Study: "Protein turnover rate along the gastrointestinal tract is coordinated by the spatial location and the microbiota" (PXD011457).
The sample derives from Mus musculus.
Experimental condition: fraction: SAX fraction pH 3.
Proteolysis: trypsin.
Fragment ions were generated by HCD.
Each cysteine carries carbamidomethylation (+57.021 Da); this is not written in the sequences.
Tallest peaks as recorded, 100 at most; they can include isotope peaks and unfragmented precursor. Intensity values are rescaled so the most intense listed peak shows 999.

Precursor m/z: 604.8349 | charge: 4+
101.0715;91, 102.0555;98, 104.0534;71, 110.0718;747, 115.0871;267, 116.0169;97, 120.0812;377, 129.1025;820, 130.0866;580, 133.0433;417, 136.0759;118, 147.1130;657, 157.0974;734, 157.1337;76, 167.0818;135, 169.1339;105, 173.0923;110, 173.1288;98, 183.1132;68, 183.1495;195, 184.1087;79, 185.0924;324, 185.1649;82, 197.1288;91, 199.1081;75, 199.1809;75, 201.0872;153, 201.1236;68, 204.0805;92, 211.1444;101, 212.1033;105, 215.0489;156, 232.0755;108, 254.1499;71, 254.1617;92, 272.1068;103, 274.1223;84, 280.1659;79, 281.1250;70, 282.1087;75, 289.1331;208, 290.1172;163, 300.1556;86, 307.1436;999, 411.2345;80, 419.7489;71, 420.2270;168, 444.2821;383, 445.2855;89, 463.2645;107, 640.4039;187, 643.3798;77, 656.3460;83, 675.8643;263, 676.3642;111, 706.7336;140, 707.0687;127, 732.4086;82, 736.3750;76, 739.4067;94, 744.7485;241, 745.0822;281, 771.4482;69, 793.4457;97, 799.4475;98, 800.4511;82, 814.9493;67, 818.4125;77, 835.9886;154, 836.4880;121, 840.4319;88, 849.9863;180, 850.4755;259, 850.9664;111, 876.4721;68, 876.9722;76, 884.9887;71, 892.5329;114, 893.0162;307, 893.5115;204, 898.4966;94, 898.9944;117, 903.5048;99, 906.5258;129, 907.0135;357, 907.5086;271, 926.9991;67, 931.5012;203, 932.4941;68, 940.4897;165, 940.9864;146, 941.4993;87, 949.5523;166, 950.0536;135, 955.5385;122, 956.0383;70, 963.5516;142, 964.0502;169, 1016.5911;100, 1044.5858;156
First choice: SPNGTIRNILGGTVFREAIICK
Estimated probability: 0.90
Alternative assignments: none found
Mods: only the fixed ones
Chemical formula: C105H178N32O31S
Calculated monoisotopic mass: 2415.3056 Da
Share of listed intensity explained: 42%
Cleavages seen: 8 of 21
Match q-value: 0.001
Species: Mus musculus
Stretches of unproven order: S1-P2, G4-N8, G11-I19
Annotation: 147.11 y1, 307.14 y2, 420.23 y3, 675.86 y12²⁺, 732.41 y13²⁺, 706.73 y19³⁺, 744.75 y20³⁺, 185.09 b2, 840.43 b8, 129.10 y1-H2O, 130.09 y1-NH3, 289.13 y2-H2O, 290.12 y2-NH3, 167.08 b2-H2O, 281.13 b3-H2O, 282.11 b3-NH3, 157.10 a2, 102.06 immonium E, 120.08 immonium F, 133.04 immonium C(cam), 676.36 y12²⁺ isotope, 707.07 y19³⁺ isotope, 745.08 y20³⁺ isotope